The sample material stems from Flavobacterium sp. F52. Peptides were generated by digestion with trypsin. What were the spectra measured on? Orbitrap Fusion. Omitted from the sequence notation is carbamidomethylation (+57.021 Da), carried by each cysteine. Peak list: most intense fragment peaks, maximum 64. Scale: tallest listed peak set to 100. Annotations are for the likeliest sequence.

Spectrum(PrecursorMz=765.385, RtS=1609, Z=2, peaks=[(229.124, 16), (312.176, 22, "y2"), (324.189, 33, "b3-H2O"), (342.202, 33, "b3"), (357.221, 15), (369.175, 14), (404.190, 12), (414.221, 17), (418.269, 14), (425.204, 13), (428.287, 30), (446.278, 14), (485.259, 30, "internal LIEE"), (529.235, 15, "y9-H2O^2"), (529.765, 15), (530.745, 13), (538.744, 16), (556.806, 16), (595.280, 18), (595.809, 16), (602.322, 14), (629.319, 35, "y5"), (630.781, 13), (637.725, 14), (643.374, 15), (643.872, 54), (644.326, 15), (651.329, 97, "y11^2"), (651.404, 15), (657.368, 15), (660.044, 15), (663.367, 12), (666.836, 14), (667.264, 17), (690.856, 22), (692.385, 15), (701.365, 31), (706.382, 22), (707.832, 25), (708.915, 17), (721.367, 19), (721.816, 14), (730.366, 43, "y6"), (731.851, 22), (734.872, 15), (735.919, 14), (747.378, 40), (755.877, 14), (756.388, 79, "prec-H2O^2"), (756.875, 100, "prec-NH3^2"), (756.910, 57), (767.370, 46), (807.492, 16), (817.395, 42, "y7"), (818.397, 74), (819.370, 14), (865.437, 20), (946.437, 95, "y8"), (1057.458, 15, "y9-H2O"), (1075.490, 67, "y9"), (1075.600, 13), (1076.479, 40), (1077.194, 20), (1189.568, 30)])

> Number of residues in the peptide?
The peptide has 13 residues.

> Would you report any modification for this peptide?
Modifications to report: none.

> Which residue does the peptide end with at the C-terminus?
Arginine, R.

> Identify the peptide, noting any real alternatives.
EVLIEESTSMVHR
Estimated confidence: 99%